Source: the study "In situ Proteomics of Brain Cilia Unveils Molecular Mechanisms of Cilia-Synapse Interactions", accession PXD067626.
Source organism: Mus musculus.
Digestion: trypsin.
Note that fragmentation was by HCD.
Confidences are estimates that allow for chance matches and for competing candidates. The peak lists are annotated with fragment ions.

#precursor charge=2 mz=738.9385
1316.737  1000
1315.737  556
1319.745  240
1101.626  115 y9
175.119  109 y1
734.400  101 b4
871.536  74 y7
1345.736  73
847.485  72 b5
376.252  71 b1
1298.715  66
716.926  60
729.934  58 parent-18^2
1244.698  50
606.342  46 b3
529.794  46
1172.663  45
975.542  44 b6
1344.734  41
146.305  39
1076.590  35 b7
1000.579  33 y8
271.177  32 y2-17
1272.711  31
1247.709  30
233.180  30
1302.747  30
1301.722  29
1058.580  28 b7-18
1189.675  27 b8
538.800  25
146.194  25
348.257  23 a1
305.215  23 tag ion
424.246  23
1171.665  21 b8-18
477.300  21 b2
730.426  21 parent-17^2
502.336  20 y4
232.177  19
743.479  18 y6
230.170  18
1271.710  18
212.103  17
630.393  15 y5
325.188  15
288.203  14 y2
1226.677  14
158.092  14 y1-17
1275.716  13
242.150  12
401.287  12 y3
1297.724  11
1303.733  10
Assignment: [TMTpro]-ATEQLQTILR - 0.99
Chemical formula: C58[13C]7H114N16[15N]2O20 | Share of listed intensity explained: 29% | Bond coverage: 9 of 9 | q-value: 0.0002 | Organism: Mus musculus | Measured neutral mass: 1475.862 Da | Order not fixed by the main ion series: none